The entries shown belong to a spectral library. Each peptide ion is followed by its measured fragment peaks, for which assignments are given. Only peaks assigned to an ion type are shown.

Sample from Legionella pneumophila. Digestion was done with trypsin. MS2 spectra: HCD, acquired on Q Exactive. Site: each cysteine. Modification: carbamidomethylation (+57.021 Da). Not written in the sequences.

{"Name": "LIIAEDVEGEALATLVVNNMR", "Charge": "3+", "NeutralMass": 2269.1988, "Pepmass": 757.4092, "Mz": [102.055, 175.119, 199.181, 227.175, 357.213, 420.203, 534.246, 633.314, 732.383, 845.469, 946.515, 1017.547, 1069.547, 1140.581], "h": [13, 10, 100, 100, 12, 17, 58, 98, 100, 16, 58, 21, 16, 12], "ion": ["imm. E", "y1", "a2", "b2", "int ALAT", "y3", "y4", "y5", "y6", "y7", "y8", "y9", "b10", "b11"]}
Certainty: 99%

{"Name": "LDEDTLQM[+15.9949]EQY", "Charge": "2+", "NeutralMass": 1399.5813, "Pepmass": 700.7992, "Mz": [101.071, 102.056, 136.076, 182.081, 201.123, 229.118, 292.129, 293.113, 310.140, 328.114, 330.166, 346.125, 358.161, 360.104, 387.133, 405.144, 422.156, 473.188, 556.225, 574.236, 586.218, 687.319, 797.369, 815.380, 962.417], "h": [29, 21, 83, 100, 38, 60, 40, 42, 30, 7, 14, 8, 16, 18, 17, 70, 8, 32, 38, 32, 21, 11, 14, 15, 15], "ion": ["imm. Q", "imm. E", "imm. Y", "y1", "a2", "b2", "y2-H2O", "y2-NH3", "y2", "int EDT-H2O", "a3", "int EDT", "b3", "int DED", "int QM[+15.9949]E-H2O", "int QM[+15.9949]E", "y3-NH3", "b4", "b5-H2O", "b5", "y4", "b6", "b7-H2O", "b7", "b8"]}
Certainty: 99%

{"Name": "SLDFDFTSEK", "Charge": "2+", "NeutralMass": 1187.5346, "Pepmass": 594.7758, "Mz": [120.081, 129.102, 130.086, 147.113, 173.129, 183.113, 201.124, 217.082, 229.118, 235.108, 249.123, 258.145, 263.103, 276.155, 298.140, 316.150, 363.188, 364.150, 378.130, 410.171, 464.236, 525.198, 611.304, 726.331, 855.390, 873.400, 970.416, 988.427], "h": [13, 7, 2, 5, 100, 2, 27, 1, 4, 7, 1, 2, 4, 2, 1, 9, 8, 2, 6, 1, 7, 1, 10, 9, 1, 12, 2, 33], "ion": ["imm. F", "y1-H2O", "y1-NH3", "y1", "a2", "b2-H2O", "b2", "int SE", "int LD", "int DF-CO", "int FT", "y2-H2O", "int DF", "y2", "b3-H2O", "b3", "y3", "int DFT", "int DFD", "int FDF", "y4", "int DFDF", "y5", "y6", "y7-H2O", "y7", "y8-H2O", "y8"]}
Certainty: 99%

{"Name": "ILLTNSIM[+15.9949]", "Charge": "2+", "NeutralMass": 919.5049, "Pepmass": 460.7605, "Mz": [102.055, 166.053, 199.181, 215.139, 227.175, 279.137, 285.120, 297.155, 303.130, 310.212, 315.166, 328.223, 329.182, 340.260, 366.170, 416.213, 441.307, 480.210, 624.372, 630.347, 642.383], "h": [4, 100, 40, 12, 30, 10, 6, 4, 4, 3, 3, 4, 3, 5, 2, 6, 2, 3, 7, 3, 4], "ion": ["y1-CH4SO", "y1", "a2", "y2-CH4SO", "b2", "y2", "int TNS-H2O", "int NSI-H2O", "int TNS", "int LLT-H2O", "int NSI", "int LLT", "int LTN", "b3", "y3", "y4-CH4SO", "b4", "y4", "b6-H2O", "y6-CH4SO", "b6"]}
Certainty: 99%

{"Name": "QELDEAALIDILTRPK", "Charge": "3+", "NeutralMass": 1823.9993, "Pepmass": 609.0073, "Mz": [101.071, 102.055, 129.102, 230.114, 241.082, 244.166, 256.166, 258.109, 298.212, 316.114, 342.202, 354.165, 369.249, 371.192, 387.151, 400.267, 468.209, 478.301, 501.314, 570.362, 605.879, 614.399, 668.289, 670.401, 727.483, 727.915, 739.326, 757.336, 784.458, 842.510, 852.410, 955.594, 1068.679, 1080.523], "h": [12, 8, 21, 18, 16, 19, 11, 10, 8, 19, 13, 9, 9, 8, 16, 12, 9, 9, 44, 9, 12, 62, 14, 11, 47, 28, 45, 16, 12, 100, 29, 47, 15, 14], "ion": ["a1", "imm. E", "y1-H2O", "a2", "b2-NH3", "y2", "int AAL", "b2", "int ALI", "int DEA", "int LID", "b3-NH3", "int AALI", "b3", "int DEAA", "y3", "b4-H2O", "y8++", "y4", "y10++", "y11++", "y5", "b6-H2O", "y12++", "y6", "y13++", "b7-H2O", "b7", "y14++", "y7", "b8-H2O", "y8", "y9", "b10-H2O"]}
Certainty: 99%

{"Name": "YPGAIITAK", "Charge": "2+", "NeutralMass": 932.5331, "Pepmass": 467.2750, "Mz": [127.087, 129.102, 130.086, 136.076, 147.113, 155.082, 157.134, 173.092, 185.129, 187.144, 197.128, 200.140, 201.124, 215.139, 218.150, 226.119, 233.128, 242.150, 261.123, 318.145, 319.198, 339.203, 385.742, 432.282, 452.288, 545.366, 553.335, 616.403, 673.425, 770.478], "h": [3, 22, 12, 93, 21, 10, 8, 4, 3, 3, 3, 8, 5, 5, 9, 14, 18, 8, 8, 4, 14, 11, 100, 14, 5, 9, 4, 10, 64, 35], "ion": ["int PG-CO", "y1-H2O", "y1-NH3", "imm. Y", "y1", "int PG", "int AI-CO", "int TA", "int AI", "int IT-CO", "int IT-H2O", "y2-H2O", "y2-NH3", "int IT", "y2", "int PGA", "a2", "int GAI", "b2", "b3", "y3", "int PGAI", "y8++", "y4", "int PGAII", "y5", "int PGAIIT", "y6", "y7", "y8"]}
Certainty: 99%